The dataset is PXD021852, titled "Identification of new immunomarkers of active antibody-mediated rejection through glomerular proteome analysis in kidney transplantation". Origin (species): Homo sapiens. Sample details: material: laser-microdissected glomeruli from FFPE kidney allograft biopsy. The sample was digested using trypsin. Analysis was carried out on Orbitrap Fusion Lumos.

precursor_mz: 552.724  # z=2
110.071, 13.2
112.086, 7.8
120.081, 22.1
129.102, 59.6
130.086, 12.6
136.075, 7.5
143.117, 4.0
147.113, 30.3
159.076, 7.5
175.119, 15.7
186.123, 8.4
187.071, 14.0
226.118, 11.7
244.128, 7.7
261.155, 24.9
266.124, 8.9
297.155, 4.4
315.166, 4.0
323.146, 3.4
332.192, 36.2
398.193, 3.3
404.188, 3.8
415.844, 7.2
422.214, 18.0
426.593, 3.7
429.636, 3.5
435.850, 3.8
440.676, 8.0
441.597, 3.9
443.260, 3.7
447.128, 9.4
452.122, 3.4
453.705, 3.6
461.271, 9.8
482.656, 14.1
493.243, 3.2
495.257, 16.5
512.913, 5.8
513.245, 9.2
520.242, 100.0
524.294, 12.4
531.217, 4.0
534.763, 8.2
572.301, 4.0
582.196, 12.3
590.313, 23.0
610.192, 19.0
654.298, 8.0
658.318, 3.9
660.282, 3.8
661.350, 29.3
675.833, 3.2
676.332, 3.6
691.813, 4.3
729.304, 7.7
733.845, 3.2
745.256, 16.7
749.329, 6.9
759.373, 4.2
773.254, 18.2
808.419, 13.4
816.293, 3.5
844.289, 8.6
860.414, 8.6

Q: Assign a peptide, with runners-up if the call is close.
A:
1. GTC(triox)HYYANK - highly likely, 90%

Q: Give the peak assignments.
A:
110.071	Imm-H
129.102	y1-18
130.086	y1-17
136.075	Imm-Y
147.113	y1
159.076	b2
244.128	y2-17
261.155	y2
315.166	y3-17
332.192	y3
398.193	y6^2+
447.128	b4
452.122	internal C(triox)HY
495.257	y4
582.196	a5
610.192	b5
658.318	y5
745.256	a6
773.254	b6
816.293	a7
844.289	b7

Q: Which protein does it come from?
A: Collagen alpha-2(IV) chain (COL4A2, P08572), residues 1663 to 1671.

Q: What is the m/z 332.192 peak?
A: The annotation at m/z 332.192 is y3, which stands for the last 3 residues (ANK), charge 1+.

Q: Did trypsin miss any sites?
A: No.

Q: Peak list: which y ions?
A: y1, y2, y3, y4, y5 and y6.